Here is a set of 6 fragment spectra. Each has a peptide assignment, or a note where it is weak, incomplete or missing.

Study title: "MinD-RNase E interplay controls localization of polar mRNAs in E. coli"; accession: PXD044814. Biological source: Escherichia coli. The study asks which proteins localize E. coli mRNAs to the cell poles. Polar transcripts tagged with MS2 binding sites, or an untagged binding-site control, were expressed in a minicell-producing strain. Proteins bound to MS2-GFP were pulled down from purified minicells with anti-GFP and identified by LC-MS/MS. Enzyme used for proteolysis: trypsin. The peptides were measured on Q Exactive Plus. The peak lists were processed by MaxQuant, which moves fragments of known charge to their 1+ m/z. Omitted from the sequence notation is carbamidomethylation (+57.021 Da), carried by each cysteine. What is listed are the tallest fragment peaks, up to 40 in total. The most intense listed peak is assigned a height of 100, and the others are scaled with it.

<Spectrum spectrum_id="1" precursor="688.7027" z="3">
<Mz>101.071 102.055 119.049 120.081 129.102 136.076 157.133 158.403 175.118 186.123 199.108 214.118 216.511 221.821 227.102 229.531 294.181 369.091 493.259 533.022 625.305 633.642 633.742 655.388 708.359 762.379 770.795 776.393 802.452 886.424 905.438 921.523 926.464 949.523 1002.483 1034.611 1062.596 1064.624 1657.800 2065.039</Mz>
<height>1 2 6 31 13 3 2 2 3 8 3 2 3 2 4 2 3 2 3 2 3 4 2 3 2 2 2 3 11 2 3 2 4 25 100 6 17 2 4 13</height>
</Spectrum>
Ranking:
1) GRALGVTFFLPEGDAISASR | 90%
PTMs: none | Formula: C92H146N26O28 | Theoretical neutral mass: 2063.0800 Da | Source protein: ATP-dependent zinc metalloprotease FtsH (ftsH, Q8X9L0)
Peak assignments: y1 (175.12), y8 (776.39), y9 (905.44), y10 (1002.48), b7 (655.39), b8 (802.45), b9 (949.52), b10 (1062.60), a9 (921.52), a10 (1034.61), internal-PE-CO (199.11), internal-PE (227.10), immonium E (102.06), immonium F (120.08)

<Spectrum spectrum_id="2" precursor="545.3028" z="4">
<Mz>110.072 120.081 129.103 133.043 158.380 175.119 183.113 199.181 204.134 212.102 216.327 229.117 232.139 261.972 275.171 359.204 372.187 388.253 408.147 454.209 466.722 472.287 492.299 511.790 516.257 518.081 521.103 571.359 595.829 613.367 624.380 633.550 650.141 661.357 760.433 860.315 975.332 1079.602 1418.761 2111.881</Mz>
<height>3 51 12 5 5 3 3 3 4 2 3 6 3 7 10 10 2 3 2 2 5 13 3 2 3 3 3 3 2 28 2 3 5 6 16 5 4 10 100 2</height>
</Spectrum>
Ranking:
1) KLNSAVFPGGQGGPLMHVIAGK | 90%
PTMs: none | Formula: C98H160N28O26S | Theoretical neutral mass: 2177.1779 Da | Source protein: Serine hydroxymethyltransferase (glyA, Q8XA55)
Peak assignments: y2 (204.13), y3 (275.17), y4 (388.25), y6 (624.38), y10²⁺ (511.79), y11 (1079.60), y14²⁺ (661.36), y15 (1418.76), b6 (613.37), b7 (760.43), y1-H2O (129.10), y12-NH3²⁺ (595.83), internal-PGG (212.10), internal-NSAV (372.19), immonium H (110.07), immonium F (120.08)

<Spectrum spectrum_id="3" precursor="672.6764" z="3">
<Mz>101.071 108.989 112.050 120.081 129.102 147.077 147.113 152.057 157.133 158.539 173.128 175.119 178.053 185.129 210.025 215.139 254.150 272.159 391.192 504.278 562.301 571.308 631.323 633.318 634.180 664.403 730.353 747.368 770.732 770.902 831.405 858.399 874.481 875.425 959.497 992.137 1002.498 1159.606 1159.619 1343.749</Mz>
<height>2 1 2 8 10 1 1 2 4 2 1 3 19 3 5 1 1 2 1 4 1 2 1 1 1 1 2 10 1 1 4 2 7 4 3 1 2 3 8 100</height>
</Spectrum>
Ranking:
1) IKHTAIDGGTFQNEITDR | 90%
PTMs: none | Formula: C86H138N26O30 | Theoretical neutral mass: 2015.0072 Da | Source protein: Alkyl hydroperoxide reductase subunit F (ahpF, P35340)
Peak assignments: y1 (175.12), y3 (391.19), y4 (504.28), y5 (633.32), y6 (747.37), y7 (875.43), b6 (664.40), b11²⁺ (571.31), y7-NH3 (858.40), b11-H2O²⁺ (562.30), immonium Q (101.07), immonium F (120.08)

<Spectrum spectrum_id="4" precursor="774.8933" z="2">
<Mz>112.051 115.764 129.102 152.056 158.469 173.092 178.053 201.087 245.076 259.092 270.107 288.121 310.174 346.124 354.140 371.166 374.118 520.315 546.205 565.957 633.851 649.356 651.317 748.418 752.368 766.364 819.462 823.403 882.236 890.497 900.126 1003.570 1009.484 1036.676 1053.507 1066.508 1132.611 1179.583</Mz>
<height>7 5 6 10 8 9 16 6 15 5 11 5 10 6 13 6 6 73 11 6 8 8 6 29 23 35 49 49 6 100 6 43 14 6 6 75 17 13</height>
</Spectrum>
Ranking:
1) ATDEEIAAVEPLYK | 99%
PTMs: none | Formula: C69H109N15O25 | Theoretical neutral mass: 1547.7719 Da | Source protein: Aerotaxis receptor (aer, P50466)
Peak assignments: y2 (310.17), y4 (520.32), y5 (649.36), y6 (748.42), y7 (819.46), y8 (890.50), y9 (1003.57), y10 (1132.61), b2 (173.09), b3 (288.12), b5 (546.21), y1-H2O (129.10), b3-H2O (270.11), internal-DE (245.08), internal-EE (259.09), internal-TDE (346.12), internal-DEE (374.12)

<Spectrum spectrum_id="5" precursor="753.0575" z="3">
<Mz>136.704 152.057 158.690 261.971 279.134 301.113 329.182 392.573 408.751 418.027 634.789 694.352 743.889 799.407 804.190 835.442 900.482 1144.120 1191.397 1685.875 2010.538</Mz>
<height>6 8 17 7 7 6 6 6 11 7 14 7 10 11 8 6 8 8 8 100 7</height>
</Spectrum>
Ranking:
1) IDETIAQVTGSAHVGNLYVNR | 60%
Peak assignments: y7 (835.44), y13²⁺ (694.35), y14²⁺ (743.89), y16 (1685.88), y15-NH3²⁺ (799.41), internal-QVT (329.18)

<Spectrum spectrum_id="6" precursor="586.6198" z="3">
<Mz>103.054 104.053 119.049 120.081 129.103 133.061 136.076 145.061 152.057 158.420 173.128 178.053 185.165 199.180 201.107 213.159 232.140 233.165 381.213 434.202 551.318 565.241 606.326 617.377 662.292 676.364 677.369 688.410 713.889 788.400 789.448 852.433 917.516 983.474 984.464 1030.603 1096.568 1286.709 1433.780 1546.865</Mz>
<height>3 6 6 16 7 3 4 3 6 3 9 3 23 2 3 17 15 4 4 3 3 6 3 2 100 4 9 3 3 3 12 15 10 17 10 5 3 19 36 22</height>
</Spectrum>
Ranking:
1) FTQHGPLAMLPMSDGR | 90%
PTMs: none | Formula: C76H120N22O22S2 | Theoretical neutral mass: 1756.8389 Da | Source protein: 2-octaprenyl-6-methoxyphenol hydroxylase (ubiH, P25534)
Peak assignments: y2 (232.14), y4 (434.20), y5 (565.24), y6 (662.29), b8 (852.43), b9 (983.47), b10 (1096.57), immonium M (104.05), immonium F (120.08)